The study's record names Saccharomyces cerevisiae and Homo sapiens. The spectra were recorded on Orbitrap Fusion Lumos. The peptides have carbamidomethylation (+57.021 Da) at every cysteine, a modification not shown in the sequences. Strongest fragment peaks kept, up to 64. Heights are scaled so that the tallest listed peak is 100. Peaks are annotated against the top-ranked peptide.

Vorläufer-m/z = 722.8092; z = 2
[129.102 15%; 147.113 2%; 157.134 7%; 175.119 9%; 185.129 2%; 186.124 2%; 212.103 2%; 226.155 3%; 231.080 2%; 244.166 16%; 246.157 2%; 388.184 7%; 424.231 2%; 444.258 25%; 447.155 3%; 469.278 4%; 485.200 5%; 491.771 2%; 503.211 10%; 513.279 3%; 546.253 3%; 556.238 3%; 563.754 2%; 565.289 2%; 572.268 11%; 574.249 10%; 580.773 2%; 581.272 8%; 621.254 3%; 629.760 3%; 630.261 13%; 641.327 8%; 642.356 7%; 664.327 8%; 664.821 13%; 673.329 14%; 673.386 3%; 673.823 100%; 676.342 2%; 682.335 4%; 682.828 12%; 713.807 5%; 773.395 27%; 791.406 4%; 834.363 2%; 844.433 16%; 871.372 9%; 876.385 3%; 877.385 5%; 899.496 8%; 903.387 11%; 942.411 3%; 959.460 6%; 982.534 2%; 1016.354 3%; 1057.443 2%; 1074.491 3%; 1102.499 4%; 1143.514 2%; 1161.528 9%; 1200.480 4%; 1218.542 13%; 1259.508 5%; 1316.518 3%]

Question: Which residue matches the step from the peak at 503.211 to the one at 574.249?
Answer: Gap 71.038: alanine (A), residue mass 71.037.

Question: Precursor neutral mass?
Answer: The m/z less the proton mass (1.00728), all multiplied by 2, is 1443.604 Da.

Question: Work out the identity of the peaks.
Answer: 175.119 is y1 +R, 246.157 is y2 +A, 444.258 is y4 +PT, 871.372 is y7 +PYS(+79.97), 942.411 is y8 +A, 1057.443 is y9 +D, 1259.508 is y11 +SD, 1316.518 is y12 +G, 186.124 is b2 +KG, 388.184 is b4 +SD, 503.211 is b5 +D, 574.249 is b6 +A, 834.363 is b8 +PY, 513.279 is y5-98, 676.342 is y6-98, 773.395 is y7-98, 844.433 is y8-98, 959.460 is y9-98, 1074.491 is y10-98, 1161.528 is y11-98, 1218.542 is y12-98, 485.200 is b5-18, 556.238 is b6-18, 903.387 is b9-98, 546.253 is a6, 673.823 is p-98^2, 713.807 is p-18^2

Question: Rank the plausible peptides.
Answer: KGSDDAPYS(+79.97)PTAR (prob. 99%)

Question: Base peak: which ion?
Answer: The peak at m/z 673.823 belongs to p-98^2, i.e. the whole peptide after loss of phosphoric acid.

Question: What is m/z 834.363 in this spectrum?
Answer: At m/z 834.363 the ion is b8, which denotes the first 8 residues (KGSDDAPY), charge 1+.

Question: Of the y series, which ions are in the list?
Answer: y1, y2, y4, y7, y8, y9, y11 and y12.